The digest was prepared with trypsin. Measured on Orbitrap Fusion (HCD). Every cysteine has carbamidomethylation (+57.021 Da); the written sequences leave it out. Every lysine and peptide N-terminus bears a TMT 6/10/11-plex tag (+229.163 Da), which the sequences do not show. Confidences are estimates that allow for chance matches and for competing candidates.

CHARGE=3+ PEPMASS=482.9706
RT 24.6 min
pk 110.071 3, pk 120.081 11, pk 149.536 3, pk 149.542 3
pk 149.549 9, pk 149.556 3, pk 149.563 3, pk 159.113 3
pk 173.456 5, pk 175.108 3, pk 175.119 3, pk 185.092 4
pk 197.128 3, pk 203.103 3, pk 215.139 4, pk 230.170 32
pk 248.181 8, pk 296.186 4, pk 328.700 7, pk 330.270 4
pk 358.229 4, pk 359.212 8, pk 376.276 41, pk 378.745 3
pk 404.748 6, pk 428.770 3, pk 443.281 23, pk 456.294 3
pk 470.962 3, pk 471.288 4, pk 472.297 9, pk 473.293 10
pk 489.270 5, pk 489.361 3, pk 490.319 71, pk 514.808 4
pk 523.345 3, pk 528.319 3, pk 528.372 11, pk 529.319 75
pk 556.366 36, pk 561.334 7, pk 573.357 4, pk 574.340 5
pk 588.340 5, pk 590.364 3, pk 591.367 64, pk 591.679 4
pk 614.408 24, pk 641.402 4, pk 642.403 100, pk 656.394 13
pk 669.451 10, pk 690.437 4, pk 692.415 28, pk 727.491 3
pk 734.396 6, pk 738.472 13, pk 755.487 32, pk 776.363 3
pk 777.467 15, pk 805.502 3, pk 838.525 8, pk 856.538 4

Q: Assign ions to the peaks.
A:
642.403  b4
529.319  b3
490.319  y2
591.367  y3
376.276  y1
230.170  tag ion
755.487  b5
692.415  y4
614.408  a4
473.293  y2-17
472.297  b2
359.212  b1
838.525  b6-18
574.340  y3-17
185.092  int TT-18
573.357  y3-18
296.186  y3^2
856.538  b6
215.139  int LT
197.128  int LT-18
175.108  int TT-28
805.502  y5
203.103  int TT
727.491  a5

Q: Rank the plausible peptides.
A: EIGILTTNK (prob. 0.99)

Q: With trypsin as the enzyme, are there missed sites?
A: Count: 0.